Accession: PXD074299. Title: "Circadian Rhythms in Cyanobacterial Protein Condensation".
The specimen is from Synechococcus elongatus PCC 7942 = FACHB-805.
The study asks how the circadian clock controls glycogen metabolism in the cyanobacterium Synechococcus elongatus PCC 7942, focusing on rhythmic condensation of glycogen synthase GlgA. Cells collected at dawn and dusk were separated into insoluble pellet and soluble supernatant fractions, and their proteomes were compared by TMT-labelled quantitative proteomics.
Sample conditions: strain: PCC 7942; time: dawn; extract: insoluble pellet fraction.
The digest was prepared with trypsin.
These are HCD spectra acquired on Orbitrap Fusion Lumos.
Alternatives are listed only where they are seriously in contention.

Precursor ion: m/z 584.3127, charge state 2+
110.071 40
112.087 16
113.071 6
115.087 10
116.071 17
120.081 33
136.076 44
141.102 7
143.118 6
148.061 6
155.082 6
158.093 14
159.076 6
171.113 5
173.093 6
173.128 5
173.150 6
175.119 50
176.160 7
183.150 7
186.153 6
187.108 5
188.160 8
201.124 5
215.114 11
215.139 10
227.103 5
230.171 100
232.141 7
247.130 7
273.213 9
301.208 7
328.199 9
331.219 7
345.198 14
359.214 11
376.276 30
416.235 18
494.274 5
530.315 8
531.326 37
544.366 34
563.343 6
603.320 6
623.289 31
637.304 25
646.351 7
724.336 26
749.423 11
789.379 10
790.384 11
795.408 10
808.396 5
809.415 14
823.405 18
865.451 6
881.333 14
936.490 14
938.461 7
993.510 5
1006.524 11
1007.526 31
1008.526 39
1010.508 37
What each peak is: 175.119 y1 | 232.141 y2 | 531.326 y5 | 646.351 y6 | 809.415 y7 | 359.214 b1 | 637.304 b3 | 724.336 b4 | 823.405 b5 | 936.490 b6 | 993.510 b7 | 158.093 y1-NH3 | 215.114 y2-NH3 | 328.199 y3-NH3 | 331.219 a1 | 795.408 a5 | 112.087 immonium R-NH3 | 136.076 immonium Y | 230.171 intact tag
Ranked matches:
  [+229.1629]-EYDSVLGR (prob. 99%)
Mods: a TMT 6/10/11-plex tag on the N-terminus | Molecular formula: C48[13C]4H83N12[15N]O17 | Theoretical neutral mass: 1166.6134 Da | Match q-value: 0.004 | Measured neutral mass: 1166.611 Da | Specificity: one end was not made by the enzyme | Order taken from the database: none